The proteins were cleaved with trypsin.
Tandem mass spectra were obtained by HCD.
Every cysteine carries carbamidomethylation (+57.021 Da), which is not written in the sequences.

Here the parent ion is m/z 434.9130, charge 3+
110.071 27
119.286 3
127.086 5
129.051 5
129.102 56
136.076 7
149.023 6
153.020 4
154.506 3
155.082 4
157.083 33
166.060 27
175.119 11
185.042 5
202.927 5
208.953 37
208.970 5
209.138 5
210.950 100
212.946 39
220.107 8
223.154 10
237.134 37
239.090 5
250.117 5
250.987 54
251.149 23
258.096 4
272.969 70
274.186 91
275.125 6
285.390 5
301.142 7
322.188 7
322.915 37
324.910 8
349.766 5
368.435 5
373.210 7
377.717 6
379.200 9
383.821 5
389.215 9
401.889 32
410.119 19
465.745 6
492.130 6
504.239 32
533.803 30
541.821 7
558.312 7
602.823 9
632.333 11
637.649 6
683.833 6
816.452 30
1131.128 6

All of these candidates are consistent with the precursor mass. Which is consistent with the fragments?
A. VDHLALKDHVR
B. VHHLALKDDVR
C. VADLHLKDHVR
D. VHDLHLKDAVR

The answer is B.

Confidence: 99%
Identified fragments: 274.186 is y2; 237.134 is b2; 401.889 is y10^3; 504.239 is y4; 816.452 is y7; 533.803 is y9^2; 110.071 is immonium H; 632.333 is y5; 175.119 is y1; 389.215 is y3; 558.312 is b5; 373.210 is y6^2; 322.188 is HLA internal; 209.138 is a2